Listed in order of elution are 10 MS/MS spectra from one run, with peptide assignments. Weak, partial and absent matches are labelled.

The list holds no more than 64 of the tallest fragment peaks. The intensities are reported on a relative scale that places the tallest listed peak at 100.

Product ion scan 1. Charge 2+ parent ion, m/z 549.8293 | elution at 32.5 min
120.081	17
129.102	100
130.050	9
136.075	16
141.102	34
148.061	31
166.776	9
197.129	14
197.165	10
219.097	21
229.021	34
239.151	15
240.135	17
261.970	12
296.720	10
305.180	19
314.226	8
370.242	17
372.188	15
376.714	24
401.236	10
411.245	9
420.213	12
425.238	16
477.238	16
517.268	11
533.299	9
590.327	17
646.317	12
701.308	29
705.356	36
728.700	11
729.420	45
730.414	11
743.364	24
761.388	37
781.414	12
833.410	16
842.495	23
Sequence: KQLPVLDK(+57.02)T
How sure: 0.70
Ions assigned: 729.420 y6+ | 842.495 y7+ | 305.180 y2+ | 240.135 b2-NH3+ | 370.242 b3+ | 425.238 internal PVLD | 239.151 b2-H2O+ | 420.213 y3+ | 533.299 y4+

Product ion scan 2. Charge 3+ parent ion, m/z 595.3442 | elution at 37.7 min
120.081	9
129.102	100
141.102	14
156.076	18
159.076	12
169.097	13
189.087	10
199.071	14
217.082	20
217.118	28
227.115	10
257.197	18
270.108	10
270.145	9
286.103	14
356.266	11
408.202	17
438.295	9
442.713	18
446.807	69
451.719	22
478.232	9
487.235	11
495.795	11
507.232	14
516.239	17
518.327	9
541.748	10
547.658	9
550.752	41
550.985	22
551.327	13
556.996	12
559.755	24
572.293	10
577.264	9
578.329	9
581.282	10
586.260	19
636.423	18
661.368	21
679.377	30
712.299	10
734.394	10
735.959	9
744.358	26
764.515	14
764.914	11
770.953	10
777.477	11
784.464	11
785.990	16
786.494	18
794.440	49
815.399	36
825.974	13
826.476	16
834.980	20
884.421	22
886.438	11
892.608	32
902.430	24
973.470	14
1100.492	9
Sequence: KKVAIIRT(+79.97)PPKSPATP
How sure: 0.40
Ions assigned: 129.102 b2++ | 446.807 b8-H3PO4++ | 794.440 y8+ | 892.608 b8-H3PO4+ | 217.118 y2+ | 834.980 b15++ | 257.197 b2+ | 786.494 b15-H3PO4++ iso1 | 785.990 b15-H3PO4++ | 826.476 b15-H2O++ iso1 | 825.974 b15-H2O++ | 495.795 b8++ | 784.464 b14++ | 356.266 b3+ | 270.145 y3-H2O+ | 578.329 internal PPKSPA

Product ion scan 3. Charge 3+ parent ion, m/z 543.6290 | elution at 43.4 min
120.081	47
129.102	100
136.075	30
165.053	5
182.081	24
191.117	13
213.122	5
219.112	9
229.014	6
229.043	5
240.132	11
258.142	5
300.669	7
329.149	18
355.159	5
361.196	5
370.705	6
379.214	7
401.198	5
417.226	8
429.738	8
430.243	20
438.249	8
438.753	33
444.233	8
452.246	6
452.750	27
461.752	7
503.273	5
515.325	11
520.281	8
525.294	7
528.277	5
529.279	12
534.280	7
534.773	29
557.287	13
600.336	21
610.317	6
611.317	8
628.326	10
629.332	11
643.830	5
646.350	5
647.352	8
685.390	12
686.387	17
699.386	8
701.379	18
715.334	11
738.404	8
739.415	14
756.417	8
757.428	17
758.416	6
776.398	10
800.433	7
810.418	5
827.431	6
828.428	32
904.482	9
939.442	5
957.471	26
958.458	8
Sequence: KPVGM(+15.99)ADLVTPEQVK as its M+1 isotope
How sure: 0.90
Chemical formula: C71H122N18O23S; Matched intensity: 27%
Ions assigned: 129.102 y1-H2O+ | 828.428 b8+ | 600.336 y5+ | 701.379 y6+ | 529.279 b5+ | 715.334 b7+ | 300.669 y5++ | 800.433 y7+ | 810.418 b8-H2O+ | 503.273 y4+ | 643.830 y12-NH3++

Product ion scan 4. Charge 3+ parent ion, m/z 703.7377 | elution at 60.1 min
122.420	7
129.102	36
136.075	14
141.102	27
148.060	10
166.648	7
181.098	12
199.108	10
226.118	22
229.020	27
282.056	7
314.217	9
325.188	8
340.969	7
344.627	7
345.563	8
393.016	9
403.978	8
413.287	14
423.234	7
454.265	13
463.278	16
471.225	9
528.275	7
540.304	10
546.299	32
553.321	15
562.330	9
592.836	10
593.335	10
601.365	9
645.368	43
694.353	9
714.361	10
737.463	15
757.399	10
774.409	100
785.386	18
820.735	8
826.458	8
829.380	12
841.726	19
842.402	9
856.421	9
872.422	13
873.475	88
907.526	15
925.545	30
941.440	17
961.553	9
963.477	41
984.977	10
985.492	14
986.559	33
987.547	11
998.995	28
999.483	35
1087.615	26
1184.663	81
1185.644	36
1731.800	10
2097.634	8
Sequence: KK(+57.02)VPQVSTPTLVEVSRNLG
How sure: 0.65
Other contenders: (+57.02)-KKVPQVSTPTLVEVSRNLG 0.05
The doubt is over which residue is modified.
Ions assigned, taking the likeliest candidate: 774.409 y7+ | 873.475 y8+ | 1184.663 y11+ | 645.368 y6+ | 986.559 y9+ | 546.299 y5+ | 925.545 b8+ | 1087.615 y10+ | 226.118 internal PQ | 463.278 b8++ | 907.526 b8-H2O+ | 553.321 b10-H2O++ | 737.463 b6+ | 413.287 b3+ | 454.265 b8-H2O++ | 181.098 internal TP-H2O | 593.335 y11++ iso1 | 592.836 y11++ | 199.108 internal TP | 540.304 internal PTLVE | 562.330 b10++ | 314.217 b2+ | 325.188 internal VPQ

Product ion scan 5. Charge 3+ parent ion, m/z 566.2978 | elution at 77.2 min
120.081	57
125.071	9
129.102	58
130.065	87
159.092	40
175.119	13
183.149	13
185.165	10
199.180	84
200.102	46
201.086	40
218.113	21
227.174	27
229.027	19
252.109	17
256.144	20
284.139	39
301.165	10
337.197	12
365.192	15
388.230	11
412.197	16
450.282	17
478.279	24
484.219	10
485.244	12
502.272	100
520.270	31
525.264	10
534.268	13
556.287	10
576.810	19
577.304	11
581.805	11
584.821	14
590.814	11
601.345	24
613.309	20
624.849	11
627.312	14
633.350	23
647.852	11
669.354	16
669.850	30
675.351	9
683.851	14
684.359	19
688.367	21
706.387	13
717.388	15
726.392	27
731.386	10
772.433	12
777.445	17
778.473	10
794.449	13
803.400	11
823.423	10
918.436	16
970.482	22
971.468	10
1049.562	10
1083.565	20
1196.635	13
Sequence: ILGGHLDAKGSFPWQA
How sure: 0.90
Chemical formula: C79H117N21O21; Precursor error: -1.0 ppm; Matched intensity: 34%
Ions assigned: 199.180 a2+ | 120.081 F immonium | 200.102 y2-H2O+ | 201.086 y2-NH3+ | 159.092 W immonium | 227.174 b2+ | 478.279 b5+ | 688.367 b7-H2O+ | 218.113 y2+ | 252.109 internal GGH | 450.282 a5+ | 412.197 internal PWQ | 365.192 internal LGGH | 706.387 b7+ | 1196.635 b12+ | 731.386 b14-H2O++ | 1049.562 b11+ | 484.219 y4-NH3+

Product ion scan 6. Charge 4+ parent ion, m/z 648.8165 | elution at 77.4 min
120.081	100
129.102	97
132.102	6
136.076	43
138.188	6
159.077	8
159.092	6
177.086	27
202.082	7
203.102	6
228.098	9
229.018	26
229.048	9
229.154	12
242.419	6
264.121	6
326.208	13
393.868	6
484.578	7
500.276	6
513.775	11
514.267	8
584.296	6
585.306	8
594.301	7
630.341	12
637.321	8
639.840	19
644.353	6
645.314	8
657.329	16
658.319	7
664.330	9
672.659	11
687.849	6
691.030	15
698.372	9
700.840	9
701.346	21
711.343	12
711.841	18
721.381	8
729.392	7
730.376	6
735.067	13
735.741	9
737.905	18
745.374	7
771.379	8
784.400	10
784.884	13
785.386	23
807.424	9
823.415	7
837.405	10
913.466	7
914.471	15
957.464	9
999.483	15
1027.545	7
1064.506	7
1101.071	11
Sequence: KLDHYPSVSYHLPSSSDTLFNSP as its M+1 isotope
How sure: 0.90
Chemical formula: C117H171N29O38; Matched intensity: 29%
Ions assigned: 120.081 F immonium | 136.076 Y immonium | 701.346 y13++ | 657.329 b5+ | 999.483 b18-NH3++ | 664.330 b11++ | 957.464 b17++ | 514.267 b9++ | 1064.506 b19++ | 1027.545 b9+ | 823.415 b7-H2O+ | 203.102 y2+

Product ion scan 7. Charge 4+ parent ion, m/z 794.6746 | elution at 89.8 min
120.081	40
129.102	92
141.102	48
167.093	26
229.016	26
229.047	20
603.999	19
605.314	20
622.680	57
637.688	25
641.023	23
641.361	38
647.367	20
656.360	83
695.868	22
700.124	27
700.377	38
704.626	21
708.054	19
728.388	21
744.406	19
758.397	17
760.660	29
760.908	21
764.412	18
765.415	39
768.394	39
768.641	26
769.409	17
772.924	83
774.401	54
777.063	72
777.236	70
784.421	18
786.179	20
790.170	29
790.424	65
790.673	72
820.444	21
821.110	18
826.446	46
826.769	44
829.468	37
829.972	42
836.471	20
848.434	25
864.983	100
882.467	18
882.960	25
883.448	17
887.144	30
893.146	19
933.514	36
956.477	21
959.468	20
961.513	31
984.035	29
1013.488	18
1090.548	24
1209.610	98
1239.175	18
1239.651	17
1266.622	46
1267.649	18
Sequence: KNSPLVSRLTLYD(+57.02)IAHTPGVAADLSHIET
How sure: 0.30
Ions assigned: 864.983 b15++ | 1209.610 y12+ | 772.924 b13++ | 656.360 b17+++ | 790.673 prec-NH3++++ iso1 | 790.424 prec-NH3++++ | 622.680 b16+++ | 826.446 b23+++ | 829.972 b14++ iso1 | 829.468 b14++ | 933.514 b16++ | 790.170 prec-H2O++++ | 984.035 b17++ | 956.477 y9+ | 605.314 y12++ | 893.146 b25+++ | 764.412 b21+++ | 1239.175 b23++

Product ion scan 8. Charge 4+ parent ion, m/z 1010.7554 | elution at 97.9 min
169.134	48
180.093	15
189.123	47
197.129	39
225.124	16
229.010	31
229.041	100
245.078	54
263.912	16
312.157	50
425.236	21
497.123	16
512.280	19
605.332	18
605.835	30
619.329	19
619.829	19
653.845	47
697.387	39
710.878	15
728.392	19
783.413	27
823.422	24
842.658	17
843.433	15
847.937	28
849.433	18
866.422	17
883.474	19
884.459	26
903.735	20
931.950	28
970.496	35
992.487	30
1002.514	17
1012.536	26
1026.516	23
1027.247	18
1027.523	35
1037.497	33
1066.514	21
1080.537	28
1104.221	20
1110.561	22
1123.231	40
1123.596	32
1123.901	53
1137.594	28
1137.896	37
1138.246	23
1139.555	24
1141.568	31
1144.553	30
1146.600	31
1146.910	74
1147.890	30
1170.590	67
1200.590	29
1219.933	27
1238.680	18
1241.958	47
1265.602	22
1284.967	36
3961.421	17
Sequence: PVDLSK(+57.02)WSGPLSLQEVDEQPQHPLHVTYAGAAVDELG
How sure: 0.40
Ions assigned: 312.157 b3+ | 169.134 a2+ | 653.845 b12-H2O++ | 189.123 y2+ | 197.129 b2+ | 697.387 b6+ | 1027.523 b9+ | 970.496 b8+ | 847.937 b15++ | 783.413 b14++ | 425.236 b4+ | 1066.514 y11+ | 883.474 b7+ | 619.829 b11++ iso1 | 512.280 b5+ | 619.329 b11++ | 710.878 b13-NH3++ | 843.433 b22+++

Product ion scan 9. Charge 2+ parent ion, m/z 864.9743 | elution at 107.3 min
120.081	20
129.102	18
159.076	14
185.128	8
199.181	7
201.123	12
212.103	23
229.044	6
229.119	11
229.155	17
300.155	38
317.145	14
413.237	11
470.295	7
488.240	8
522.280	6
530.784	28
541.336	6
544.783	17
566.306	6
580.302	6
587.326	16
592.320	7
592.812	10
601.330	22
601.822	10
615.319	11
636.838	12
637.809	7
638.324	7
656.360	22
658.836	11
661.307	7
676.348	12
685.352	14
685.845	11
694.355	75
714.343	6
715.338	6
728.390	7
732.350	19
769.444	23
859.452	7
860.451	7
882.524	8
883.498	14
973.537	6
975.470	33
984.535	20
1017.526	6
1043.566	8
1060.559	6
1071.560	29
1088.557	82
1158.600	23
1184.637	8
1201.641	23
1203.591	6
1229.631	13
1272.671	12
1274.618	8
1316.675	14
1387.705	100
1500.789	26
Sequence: ASASSTNLKDILADLIP
How sure: 0.99
Chemical formula: C75H129N19O27; Precursor error: +2.0 ppm; Matched intensity: 61%
Ions assigned: 1387.705 b14+ | 1088.557 b11+ | 694.355 b14++ | 300.155 internal LAD | 975.470 b10+ | 1500.789 b15+ | 1201.641 b12+ | 212.103 b3-H2O+ | 601.330 b12++ | 732.350 b8+ | 229.155 y2+ | 544.783 b11++ | 685.352 b14-H2O++ | 159.076 b2+ | 317.145 b4+ | 1272.671 b13+ | 201.123 internal DI-CO | 636.838 b13++ | 685.845 b14-NH3++ | 413.237 internal DILA | 229.119 internal DI | 592.812 b12-NH3++ | 488.240 b10++ | 185.128 internal LA | 592.320 b12-H2O++ | 860.451 b9+ | 470.295 internal LKDI | 714.343 b8-H2O+ | 1060.559 a11+

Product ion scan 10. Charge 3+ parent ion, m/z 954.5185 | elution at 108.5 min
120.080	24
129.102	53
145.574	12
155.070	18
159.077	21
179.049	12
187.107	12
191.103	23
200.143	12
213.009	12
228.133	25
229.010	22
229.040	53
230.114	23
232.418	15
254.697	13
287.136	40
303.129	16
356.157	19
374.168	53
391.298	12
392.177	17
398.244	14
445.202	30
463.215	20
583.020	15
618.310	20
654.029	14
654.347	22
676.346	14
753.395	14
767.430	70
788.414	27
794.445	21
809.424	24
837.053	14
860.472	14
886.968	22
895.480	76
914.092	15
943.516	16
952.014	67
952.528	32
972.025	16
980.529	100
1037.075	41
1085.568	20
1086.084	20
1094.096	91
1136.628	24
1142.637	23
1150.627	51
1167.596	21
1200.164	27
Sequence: SVSDKTGLVEFARNLTALGLNLVASGGTA
How sure: 0.90
Chemical formula: C124H209N35O42; Precursor error: +1.5 ppm; Matched intensity: 60%
Ions assigned: 980.529 b19++ | 1094.096 b21++ | 895.480 b17++ | 952.014 b18++ | 374.168 y5-H2O+ | 1150.627 b22++ | 1037.075 b20++ | 287.136 y4-H2O+ | 445.202 y6-H2O+ | 788.414 b8+ | 1200.164 b23++ | 228.133 internal NL | 120.080 F immonium | 809.424 b15++ | 191.103 y2+ | 230.114 y3-H2O+ | 886.968 b17-NH3++ | 159.077 internal TG | 618.310 b6+ | 463.215 y6+ | 1085.568 b21-NH3++ | 392.177 y5+ | 943.516 b18-NH3++ | 303.129 internal SGGT | 972.025 b19-NH3++ | 187.107 b2+

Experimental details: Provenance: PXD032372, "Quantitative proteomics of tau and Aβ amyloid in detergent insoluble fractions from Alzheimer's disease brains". Biological source: Homo sapiens. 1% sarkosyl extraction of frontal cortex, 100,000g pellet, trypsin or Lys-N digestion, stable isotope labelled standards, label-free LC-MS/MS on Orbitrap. Digestion protease: Lys-N. These are HCD spectra acquired on Orbitrap Eclipse.